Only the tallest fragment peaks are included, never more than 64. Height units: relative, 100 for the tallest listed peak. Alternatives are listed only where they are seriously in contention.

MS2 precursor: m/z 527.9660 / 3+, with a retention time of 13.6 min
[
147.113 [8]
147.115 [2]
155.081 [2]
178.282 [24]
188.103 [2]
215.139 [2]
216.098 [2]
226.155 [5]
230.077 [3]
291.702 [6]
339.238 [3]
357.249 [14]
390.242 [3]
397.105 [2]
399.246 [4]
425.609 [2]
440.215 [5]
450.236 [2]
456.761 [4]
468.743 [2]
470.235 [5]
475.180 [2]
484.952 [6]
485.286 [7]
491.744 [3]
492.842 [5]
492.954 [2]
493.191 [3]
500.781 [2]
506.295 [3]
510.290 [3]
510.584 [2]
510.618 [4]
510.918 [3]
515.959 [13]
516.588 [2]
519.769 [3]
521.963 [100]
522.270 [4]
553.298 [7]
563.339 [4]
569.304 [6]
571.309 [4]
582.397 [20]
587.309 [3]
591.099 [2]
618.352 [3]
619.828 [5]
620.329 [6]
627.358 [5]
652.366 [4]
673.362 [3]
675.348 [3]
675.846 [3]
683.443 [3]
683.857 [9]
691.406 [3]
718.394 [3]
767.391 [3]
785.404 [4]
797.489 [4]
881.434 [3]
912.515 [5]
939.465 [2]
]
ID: EAKELVDNTPKPLK [99%]
Elemental formula: C70H120N18O23; Calculated mass: 1580.8774 Da; Mass error: -0.8 ppm; Protein: Large ribosomal subunit protein bL12 (rplL, P02394); Residues: 85-98; Order not shown by the fragments: E4-L5, P10-K11, P12-L13
Peak assignments: y1 147.113, y3 357.249, y5 582.397, y5++ 291.702, y6 683.443, y7 797.489, y7++ 399.246, y8 912.515, y8++ 456.761, y9++ 506.295, y11++ 627.358, y12++ 691.406, y13+++ 484.952, b5 571.309, b7 785.404, b13++ 718.394, y3-H2O 339.238, y7-H2O++ 390.242, y11-H2O++ 618.352, b4-H2O 440.215, b5-H2O 553.298, b6-H2O 652.366, b7-H2O 767.391, b8-H2O 881.434, b9-H2O++ 491.744, parent-H2O+++ 521.963, NT-CO internal 188.103, NT internal 216.098, PK internal 226.155, DN internal 230.077, y13+++ iso1 485.286

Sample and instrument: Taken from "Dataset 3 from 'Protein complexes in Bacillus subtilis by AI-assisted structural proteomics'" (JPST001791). Organism: Bacillus subtilis subsp. subtilis str. 168. Sample details: strain: 168; material: cells, soluble proteome; treatment: in-cell crosslinking with DSSO; extract: crosslinked peptides enriched by cation exchange and size exclusion chromatography. Digestion enzyme: trypsin. Mass spectrometer used: Orbitrap Fusion Lumos.